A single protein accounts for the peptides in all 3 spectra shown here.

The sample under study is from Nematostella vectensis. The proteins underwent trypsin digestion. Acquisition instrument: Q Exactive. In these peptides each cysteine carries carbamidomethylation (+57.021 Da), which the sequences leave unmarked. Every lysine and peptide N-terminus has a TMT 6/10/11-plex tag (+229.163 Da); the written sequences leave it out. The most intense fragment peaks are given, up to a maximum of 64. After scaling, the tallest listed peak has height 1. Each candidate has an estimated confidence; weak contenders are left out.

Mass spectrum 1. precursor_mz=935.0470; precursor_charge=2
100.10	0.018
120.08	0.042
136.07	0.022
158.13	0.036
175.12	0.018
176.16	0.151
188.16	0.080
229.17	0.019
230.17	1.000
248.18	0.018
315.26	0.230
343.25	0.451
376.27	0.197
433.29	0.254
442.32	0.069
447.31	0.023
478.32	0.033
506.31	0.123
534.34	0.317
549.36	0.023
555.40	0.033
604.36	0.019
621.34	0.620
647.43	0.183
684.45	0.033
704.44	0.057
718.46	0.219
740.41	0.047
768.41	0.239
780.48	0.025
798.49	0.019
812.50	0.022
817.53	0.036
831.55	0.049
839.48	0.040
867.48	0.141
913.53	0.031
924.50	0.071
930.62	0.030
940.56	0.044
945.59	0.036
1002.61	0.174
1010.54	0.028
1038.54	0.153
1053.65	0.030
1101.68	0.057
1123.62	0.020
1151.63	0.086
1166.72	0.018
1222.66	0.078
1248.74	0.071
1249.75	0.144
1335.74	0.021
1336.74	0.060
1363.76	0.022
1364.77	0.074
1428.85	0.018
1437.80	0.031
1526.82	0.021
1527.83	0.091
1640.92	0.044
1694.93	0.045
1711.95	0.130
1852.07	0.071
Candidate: LYDFVGNIALTGK
Assignment confidence: very high, 99%
Ion assignments: y1 +K at 376.27, y2 +G at 433.29, y3 +T at 534.34, y4 +L at 647.43, y5 +A at 718.46, y6 +I at 831.55, y7 +N at 945.59, y8 +G at 1002.61, y9 +V at 1101.68, y10 +F at 1248.74, y11 +D at 1363.76, b1 +L at 343.25, b2 +Y at 506.31, b3 +D at 621.34, b4 +F at 768.41, b5 +V at 867.48, b6 +G at 924.50, b7 +N at 1038.54, b8 +I at 1151.63, b9 +A at 1222.66, b10 +L at 1335.74, a1 at 315.26, a2 at 478.32, a4 at 740.41, a5 at 839.48, a7 at 1010.54, a8 at 1123.62, immonium F at 120.08, immonium Y at 136.07, intact tag at 230.17

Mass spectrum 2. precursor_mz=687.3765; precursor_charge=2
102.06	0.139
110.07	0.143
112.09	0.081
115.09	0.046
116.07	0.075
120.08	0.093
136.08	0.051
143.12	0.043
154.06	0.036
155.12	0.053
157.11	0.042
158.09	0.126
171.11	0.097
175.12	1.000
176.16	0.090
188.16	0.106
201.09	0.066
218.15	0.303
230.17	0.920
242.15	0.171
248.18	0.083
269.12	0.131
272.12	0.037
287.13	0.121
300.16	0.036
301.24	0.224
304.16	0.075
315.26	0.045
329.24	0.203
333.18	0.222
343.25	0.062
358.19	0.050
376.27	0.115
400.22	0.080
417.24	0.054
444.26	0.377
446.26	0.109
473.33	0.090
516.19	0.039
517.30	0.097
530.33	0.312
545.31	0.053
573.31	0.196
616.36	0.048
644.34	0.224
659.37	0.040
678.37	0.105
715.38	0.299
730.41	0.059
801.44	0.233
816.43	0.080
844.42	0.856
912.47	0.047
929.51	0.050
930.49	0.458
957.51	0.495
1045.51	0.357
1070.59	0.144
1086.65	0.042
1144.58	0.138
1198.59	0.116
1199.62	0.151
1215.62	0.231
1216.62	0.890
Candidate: VDEAAELIER
Assignment confidence: very high, 99%
Ion assignments: y1 +R at 175.12, y2 +E at 304.16, y3 +I at 417.24, y4 +L at 530.33, y5 +E at 659.37, y6 +A at 730.41, y7 +A at 801.44, y8 +E at 930.49, y9 +D at 1045.51, b1 +V at 329.24, b2 +D at 444.26, b3 +E at 573.31, b4 +A at 644.34, b5 +A at 715.38, b6 +E at 844.42, b7 +L at 957.51, b8 +I at 1070.59, y1-H2O at 157.11, y1-NH3 at 158.09, y2-NH3 at 287.13, y3-NH3 at 400.22, y8-H2O at 912.47, a1 at 301.24, a3 at 545.31, a6 at 816.43, a7 at 929.51, p-H2O++ at 678.37, int. EA at 201.09, int. EAA at 272.12, immonium E at 102.06, immonium R-NH3 at 112.09, intact tag at 230.17

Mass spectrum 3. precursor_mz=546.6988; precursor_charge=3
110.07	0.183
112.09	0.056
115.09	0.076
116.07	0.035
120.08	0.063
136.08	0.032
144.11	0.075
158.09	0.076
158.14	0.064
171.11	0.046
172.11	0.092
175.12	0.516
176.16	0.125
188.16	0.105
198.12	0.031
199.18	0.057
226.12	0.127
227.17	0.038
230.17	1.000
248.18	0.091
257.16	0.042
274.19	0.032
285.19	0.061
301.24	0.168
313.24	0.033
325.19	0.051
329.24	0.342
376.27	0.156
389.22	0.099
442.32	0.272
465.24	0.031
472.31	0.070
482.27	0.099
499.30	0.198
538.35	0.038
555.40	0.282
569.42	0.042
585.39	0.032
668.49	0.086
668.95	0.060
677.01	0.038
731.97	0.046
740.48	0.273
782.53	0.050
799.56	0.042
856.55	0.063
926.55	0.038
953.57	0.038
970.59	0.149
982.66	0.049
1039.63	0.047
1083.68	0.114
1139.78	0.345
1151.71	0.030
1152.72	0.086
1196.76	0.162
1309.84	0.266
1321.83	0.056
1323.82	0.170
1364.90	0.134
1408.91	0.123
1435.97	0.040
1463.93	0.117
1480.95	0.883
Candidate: VIIINKPQVR
Assignment confidence: very high, 99%
Ion assignments: y1 +R at 175.12, y2 +V at 274.19, y4 +PQ at 499.30, y5 +K at 856.55, y6 +N at 970.59, y7 +I at 1083.68, y8 +I at 1196.76, y9 +I at 1309.84, b1 +V at 329.24, b2 +I at 442.32, b3 +I at 555.40, b4 +I at 668.49, b5 +N at 782.53, b6 +K at 1139.78, b8 +PQ at 1364.90, y1-NH3 at 158.09, y2-NH3 at 257.16, y4-NH3 at 482.27, y6-NH3 at 953.57, a1 at 301.24, int. PQ-CO at 198.12, int. II-CO at 199.18, int. PQ at 226.12, int. II at 227.17, int. PQV at 325.19, int. NK at 472.31, int. INK at 585.39, immonium R-NH3 at 112.09, intact tag at 230.17

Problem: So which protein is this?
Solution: Phospholipid-transporting ATPase (NEMVEDRAFT_v1g10129, A7SJW8).

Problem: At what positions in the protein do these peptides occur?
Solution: VIIINKPQVR (2-11), LYDFVGNIALTGK (196-208), VDEAAELIER (611-620).

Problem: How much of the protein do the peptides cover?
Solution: covered=33; length=1060 residues; coverage=3%